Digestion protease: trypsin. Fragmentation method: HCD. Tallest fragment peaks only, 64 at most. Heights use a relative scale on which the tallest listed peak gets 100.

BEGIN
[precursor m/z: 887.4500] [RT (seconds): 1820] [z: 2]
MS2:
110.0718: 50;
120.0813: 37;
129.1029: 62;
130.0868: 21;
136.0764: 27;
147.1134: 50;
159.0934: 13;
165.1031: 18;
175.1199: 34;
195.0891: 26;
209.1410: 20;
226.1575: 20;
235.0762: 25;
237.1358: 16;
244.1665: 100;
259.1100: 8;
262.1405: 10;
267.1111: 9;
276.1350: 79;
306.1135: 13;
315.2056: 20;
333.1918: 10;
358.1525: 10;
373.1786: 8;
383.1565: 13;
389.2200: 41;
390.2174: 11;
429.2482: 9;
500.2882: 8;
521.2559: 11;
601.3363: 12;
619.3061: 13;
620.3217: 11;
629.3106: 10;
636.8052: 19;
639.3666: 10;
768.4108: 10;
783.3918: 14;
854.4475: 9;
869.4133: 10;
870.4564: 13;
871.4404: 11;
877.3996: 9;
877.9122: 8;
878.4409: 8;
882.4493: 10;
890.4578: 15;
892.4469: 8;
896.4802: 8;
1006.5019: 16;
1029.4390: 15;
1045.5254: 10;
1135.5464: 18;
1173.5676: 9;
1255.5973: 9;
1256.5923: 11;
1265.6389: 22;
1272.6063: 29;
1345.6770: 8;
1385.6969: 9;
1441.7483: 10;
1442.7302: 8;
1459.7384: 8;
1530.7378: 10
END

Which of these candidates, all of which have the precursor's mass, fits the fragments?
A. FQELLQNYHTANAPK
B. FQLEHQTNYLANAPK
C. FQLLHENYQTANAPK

C; FQLLHENYQTANAPK. b and y ion matches: 10 for A, 12 for B and 21 for C.

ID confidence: high
Peak assignments:
mz,ion
244.1665,y2
276.1350,b2
129.1029,y1-H2O
110.0718,H immonium
147.1134,y1
389.2200,b3
120.0813,F immonium
1272.6063,y11
136.0764,Y immonium
130.0868,y1-NH3
315.2056,y3
226.1575,y2-H2O
636.8052,y11++
1135.5464,y10
1006.5019,y9
601.3363,y6
1256.5923,b10-H2O
639.3666,b5
629.3106,b10-NH3++
1530.7378,b13
882.4493,b7
768.4108,b6
1045.5254,b8
429.2482,y4
267.1111,int. HE
1255.5973,y11-NH3
1173.5676,b9
1385.6969,y12
500.2882,y5
259.1100,b2-NH3
892.4469,y8
878.4409,p-H2O++
1345.6770,b11